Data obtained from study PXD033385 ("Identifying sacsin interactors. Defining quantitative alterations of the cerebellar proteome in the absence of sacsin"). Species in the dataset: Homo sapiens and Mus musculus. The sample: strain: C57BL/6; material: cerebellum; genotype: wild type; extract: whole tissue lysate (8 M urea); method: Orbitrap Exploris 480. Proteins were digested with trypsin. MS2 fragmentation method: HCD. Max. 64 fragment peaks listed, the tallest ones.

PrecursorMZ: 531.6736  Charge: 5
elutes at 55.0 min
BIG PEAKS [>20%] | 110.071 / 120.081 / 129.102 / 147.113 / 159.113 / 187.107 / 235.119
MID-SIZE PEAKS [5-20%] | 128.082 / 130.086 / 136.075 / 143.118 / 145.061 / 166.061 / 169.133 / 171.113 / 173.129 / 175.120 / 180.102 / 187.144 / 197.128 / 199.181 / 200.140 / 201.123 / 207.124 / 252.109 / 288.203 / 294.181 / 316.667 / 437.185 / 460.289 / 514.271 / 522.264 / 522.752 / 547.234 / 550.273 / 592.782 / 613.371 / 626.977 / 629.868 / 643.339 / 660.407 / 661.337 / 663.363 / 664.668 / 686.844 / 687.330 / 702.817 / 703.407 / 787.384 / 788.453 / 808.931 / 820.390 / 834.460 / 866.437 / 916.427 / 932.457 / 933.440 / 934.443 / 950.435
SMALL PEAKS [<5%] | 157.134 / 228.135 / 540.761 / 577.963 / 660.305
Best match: NHQGLLLM[+15.9949]DTTFRDAHQSLLATR
Probability correct: 99%
Elemental formula: C113H184N36O36S; Calculated mass: 2653.3395 Da; Matched intensity: 27%; Bond coverage: 11 of 22
Fragment annotation: 120.081 [Imm-F] | 110.071 [Imm-H] | 550.273 [b5] | 175.120 [y1] | 866.437 [y15(2+)] | 663.363 [b6] | 626.977 [y16(3+)] | 437.185 [b4] | 252.109 [b2] | 660.407 [y6] | 788.453 [y7] | 808.931 [y14(2+)] | 664.668 [y17(3+)] | 460.289 [y4] | 577.963 [y15(3+)]